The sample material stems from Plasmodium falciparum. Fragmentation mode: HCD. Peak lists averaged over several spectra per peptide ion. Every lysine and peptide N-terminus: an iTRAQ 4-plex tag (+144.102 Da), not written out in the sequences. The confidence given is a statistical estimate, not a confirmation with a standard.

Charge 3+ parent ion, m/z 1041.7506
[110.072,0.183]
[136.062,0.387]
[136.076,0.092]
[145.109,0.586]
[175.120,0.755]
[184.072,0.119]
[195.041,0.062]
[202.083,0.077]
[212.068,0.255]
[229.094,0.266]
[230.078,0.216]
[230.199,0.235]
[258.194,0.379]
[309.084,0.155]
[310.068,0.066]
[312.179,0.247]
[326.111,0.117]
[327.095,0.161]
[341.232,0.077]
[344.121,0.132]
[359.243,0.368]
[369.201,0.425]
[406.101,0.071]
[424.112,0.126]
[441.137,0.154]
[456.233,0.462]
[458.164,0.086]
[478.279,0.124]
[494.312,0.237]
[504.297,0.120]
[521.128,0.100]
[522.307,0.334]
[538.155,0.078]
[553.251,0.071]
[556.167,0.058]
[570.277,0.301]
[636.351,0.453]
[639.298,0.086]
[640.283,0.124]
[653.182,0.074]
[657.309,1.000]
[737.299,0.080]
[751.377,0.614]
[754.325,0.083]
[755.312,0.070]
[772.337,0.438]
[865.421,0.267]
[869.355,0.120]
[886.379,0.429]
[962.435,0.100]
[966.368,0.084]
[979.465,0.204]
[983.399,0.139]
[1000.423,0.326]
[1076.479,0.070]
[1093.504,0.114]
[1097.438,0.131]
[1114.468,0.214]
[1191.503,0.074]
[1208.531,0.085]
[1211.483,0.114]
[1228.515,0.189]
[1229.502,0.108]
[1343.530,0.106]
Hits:
* ITYNDNNNDNNNDDDNNNNDSNSGHR | 99%
Elemental formula: C115[13C]3H175N44[15N]O56
Calculated mass: 3122.2300 Da
What each peak is:
175.120 y(1)+ +R
312.179 y(2)+ +H
369.201 y(3)+ +G
456.233 y(4)+ +S
570.277 y(5)+ +N
657.309 y(6)+ +S
772.337 y(7)+ +D
886.379 y(8)+ +N
1000.423 y(9)+ +N
1114.468 y(10)+ +N
1228.515 y(11)+ +N
1343.530 y(12)+ +D
258.194 b(1)+ +I
359.243 b(2)+ +T
522.307 b(3)+ +Y
636.351 b(4)+ +N
751.377 b(5)+ +D
865.421 b(6)+ +N
979.465 b(7)+ +N
1093.504 b(8)+ +N
1208.531 b(9)+ +D
553.251 y(5)-NH3+
639.298 y(6)-H2O+
640.283 y(6)-NH3+
754.325 y(7)-H2O+
755.312 y(7)-NH3+
869.355 y(8)-NH3+
983.399 y(9)-NH3+
1097.438 y(10)-NH3+
1211.483 y(11)-NH3+
341.232 b(2)-H2O+
504.297 b(3)-H2O+
962.435 b(7)-NH3+
1076.479 b(8)-NH3+
1191.503 b(9)-NH3+
230.199 a(1)+
494.312 a(3)+
184.072 internal SN-H2O
202.083 internal SN
229.094 internal NN
230.078 internal ND
344.121 internal NDN
458.164 internal NDNN
110.072 Imm-H
136.076 Imm-Y
145.109 intact tag
1229.502 y(11)+ M+1